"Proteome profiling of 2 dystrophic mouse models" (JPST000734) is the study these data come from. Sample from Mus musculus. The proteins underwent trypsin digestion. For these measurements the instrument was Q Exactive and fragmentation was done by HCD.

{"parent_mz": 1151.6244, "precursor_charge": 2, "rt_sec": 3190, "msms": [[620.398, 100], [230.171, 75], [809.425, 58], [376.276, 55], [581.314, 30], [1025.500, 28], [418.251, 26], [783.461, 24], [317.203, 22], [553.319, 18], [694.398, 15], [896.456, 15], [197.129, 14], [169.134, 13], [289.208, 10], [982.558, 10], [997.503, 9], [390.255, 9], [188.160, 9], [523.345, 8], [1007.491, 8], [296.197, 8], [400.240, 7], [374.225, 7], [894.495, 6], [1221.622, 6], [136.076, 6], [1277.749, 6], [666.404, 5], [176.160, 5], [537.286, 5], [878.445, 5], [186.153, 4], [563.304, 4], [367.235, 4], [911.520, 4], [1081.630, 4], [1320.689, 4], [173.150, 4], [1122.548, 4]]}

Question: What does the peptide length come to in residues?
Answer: 16 amino acid residues.

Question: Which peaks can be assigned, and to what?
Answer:
immonium Y 136.08
internal PV-CO 169.13
internal PV 197.13
tag ion 230.17
a1 289.21
internal PVV 296.20
b1 317.20
internal PVVA 367.24
y1 376.28
a2 390.26
b2-H2O 400.24
b2 418.25
y2 523.35
a3 553.32
b3-H2O 563.30
b3 581.31
y3 620.40
a4 666.40
b4 694.40
y4 783.46
b5 809.43
b6-H2O 878.45
y5-NH3 894.50
b6 896.46
y5 911.52
y6 982.56
a7 997.50
b7-H2O 1007.49
b7 1025.50
y7 1081.63
b8 1122.55
b9 1221.62
y9 1277.75
b10 1320.69

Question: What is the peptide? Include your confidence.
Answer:
1. (tmt)-STYLN(deam)SEPVVAQYPFK(tmt) [99%]

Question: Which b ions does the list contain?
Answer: b1, b2, b3, b4, b5, b6, b7, b8, b9 and b10.

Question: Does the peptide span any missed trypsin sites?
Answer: No missed sites.